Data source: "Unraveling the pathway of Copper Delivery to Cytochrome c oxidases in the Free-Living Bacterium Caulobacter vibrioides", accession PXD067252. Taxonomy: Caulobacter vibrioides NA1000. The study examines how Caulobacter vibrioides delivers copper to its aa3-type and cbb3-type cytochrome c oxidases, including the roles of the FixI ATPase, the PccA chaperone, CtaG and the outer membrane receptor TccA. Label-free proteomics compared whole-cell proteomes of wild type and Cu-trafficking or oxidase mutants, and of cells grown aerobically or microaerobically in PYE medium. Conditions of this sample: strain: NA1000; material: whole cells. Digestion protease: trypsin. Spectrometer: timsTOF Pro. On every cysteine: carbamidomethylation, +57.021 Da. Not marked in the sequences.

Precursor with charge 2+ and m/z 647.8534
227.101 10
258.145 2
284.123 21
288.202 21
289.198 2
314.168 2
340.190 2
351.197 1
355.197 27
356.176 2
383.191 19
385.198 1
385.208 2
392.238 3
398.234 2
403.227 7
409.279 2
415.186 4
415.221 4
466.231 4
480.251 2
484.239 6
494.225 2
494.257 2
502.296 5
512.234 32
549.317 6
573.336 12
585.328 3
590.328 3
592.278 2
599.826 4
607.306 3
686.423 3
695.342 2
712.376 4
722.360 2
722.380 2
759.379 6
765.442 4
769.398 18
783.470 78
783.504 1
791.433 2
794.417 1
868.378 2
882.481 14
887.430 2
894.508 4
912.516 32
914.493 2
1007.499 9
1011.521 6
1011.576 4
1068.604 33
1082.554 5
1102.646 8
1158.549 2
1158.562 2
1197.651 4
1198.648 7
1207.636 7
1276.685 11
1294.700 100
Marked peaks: 288.202 y(2), 403.227 y(3), 502.296 y(4), 573.336 y(5), 686.423 y(6), 783.470 y(7), 392.238 y(7)++, 912.516 y(8), 1011.576 y(9), 1068.604 y(10), 1197.651 y(11), 227.101 b(2), 284.123 b(3), 383.191 b(4), 512.234 b(5), 722.380 b(7), 1007.499 b(10), 894.508 y(8)-H2O, 590.328 y(11)-H2O++, 494.225 b(5)-H2O, 355.197 a(4), 484.239 a(5), 1294.700 precursor
Peptide matches: {"PEGVEPLAVDLR": "99%"}
Elemental formula: C57H95N15O19 | Calculated monoisotopic mass: 1293.6929 Da | Explained intensity: 74% | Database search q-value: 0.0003 | Observed mass: 1293.692 Da | Peptide ends: one end was not made by the enzyme | Order taken from the database: L11-R12